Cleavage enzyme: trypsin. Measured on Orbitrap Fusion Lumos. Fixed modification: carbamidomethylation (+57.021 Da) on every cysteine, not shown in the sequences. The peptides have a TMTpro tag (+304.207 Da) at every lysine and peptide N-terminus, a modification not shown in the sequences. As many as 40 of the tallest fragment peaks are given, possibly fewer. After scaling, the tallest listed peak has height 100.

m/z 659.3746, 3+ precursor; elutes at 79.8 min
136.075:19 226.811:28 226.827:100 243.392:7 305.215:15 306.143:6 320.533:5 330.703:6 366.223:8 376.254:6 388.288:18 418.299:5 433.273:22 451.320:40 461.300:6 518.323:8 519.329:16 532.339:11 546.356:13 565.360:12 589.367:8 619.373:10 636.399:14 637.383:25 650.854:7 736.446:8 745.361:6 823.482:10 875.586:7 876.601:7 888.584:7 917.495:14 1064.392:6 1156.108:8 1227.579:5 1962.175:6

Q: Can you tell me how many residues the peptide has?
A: The peptide is 13 residues long.

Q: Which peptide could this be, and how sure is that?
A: LGNAAADYFIANK
ID confidence: 99%

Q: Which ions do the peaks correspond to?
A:
mz,ion
136.08,immonium Y
305.22,tag ion
418.30,b1
451.32,y1
565.36,y2
589.37,b3
619.37,y3-NH3
636.40,y3
917.50,b7

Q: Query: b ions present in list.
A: b1, b3 and b7.

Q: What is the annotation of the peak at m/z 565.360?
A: m/z 565.360 is labelled y2, which refers to the last 2 residues (NK), charge 1+.

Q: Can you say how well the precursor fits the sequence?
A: A theoretical m/z of 659.3747 puts the error at -0.2 ppm.